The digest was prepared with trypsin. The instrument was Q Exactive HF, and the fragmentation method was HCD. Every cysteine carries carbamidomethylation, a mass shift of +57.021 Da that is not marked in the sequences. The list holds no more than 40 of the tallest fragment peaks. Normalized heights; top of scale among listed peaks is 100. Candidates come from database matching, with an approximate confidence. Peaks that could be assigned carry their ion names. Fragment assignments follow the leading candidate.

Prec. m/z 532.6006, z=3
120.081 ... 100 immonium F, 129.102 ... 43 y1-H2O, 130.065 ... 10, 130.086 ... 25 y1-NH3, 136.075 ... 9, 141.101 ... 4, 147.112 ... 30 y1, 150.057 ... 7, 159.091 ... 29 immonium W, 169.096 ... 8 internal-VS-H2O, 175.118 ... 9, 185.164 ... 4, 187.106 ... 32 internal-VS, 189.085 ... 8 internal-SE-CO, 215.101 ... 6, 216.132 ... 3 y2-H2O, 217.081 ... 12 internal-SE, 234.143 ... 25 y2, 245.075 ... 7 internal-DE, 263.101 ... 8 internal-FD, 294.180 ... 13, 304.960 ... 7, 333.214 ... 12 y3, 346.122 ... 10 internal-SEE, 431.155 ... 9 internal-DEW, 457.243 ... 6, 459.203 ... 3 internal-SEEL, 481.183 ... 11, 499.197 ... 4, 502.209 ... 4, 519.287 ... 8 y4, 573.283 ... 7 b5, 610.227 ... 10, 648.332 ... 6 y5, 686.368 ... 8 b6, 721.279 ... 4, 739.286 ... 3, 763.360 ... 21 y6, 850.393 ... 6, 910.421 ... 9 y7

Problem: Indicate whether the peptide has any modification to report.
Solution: None.

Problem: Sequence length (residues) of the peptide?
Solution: 13 residues long.

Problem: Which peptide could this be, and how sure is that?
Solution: VKSEELFDEWVSK (0.99)

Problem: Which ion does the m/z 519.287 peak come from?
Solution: m/z 519.287, ion y4, the last 4 residues (WVSK), charge 1+.

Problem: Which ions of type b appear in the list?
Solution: b5 and b6.

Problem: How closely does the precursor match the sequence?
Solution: Since the calculated m/z is 532.6032, the error works out to -5.0 ppm.

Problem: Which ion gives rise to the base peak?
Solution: The peak at m/z 120.081 is immonium F: the immonium ion of phenylalanine.